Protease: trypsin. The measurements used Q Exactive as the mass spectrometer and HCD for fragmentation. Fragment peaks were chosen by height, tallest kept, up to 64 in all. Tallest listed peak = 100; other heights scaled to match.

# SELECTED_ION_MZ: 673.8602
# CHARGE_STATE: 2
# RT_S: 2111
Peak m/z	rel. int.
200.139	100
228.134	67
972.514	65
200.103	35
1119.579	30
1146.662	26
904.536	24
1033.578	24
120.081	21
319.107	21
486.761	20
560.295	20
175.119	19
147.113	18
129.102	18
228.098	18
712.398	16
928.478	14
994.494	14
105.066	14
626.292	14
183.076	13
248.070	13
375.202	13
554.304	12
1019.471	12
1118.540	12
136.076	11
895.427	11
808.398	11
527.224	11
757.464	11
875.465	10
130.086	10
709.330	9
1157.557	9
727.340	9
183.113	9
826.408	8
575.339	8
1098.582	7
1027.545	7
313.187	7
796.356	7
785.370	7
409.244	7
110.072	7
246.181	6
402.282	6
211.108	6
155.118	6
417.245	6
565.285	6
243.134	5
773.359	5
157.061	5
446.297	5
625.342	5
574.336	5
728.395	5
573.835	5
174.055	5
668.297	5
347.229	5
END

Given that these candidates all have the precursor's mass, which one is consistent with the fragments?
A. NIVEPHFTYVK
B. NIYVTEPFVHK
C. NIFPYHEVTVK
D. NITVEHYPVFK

C; NIFPYHEVTVK. Ion matches (b and y): 6 for A, 4 for B, 13 for C and 4 for D.

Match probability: 0.99
Fragment annotation: 110.072 imm H; 120.081 imm F; 129.102 y1-H2O; 130.086 y1-NH3; 136.076 imm Y; 147.113 y1; 200.139 a2; 211.108 b2-NH3; 228.134 b2; 246.181 y2; 347.229 y3; 375.202 b3; 446.297 y4; 486.761 y8++; 527.224 internal-PYHE; 560.295 y9++; 575.339 y5; 626.292 internal-PYHEV; 712.398 y6; 727.340 internal-PYHEVT; 875.465 y7; 972.514 y8; 1119.579 y9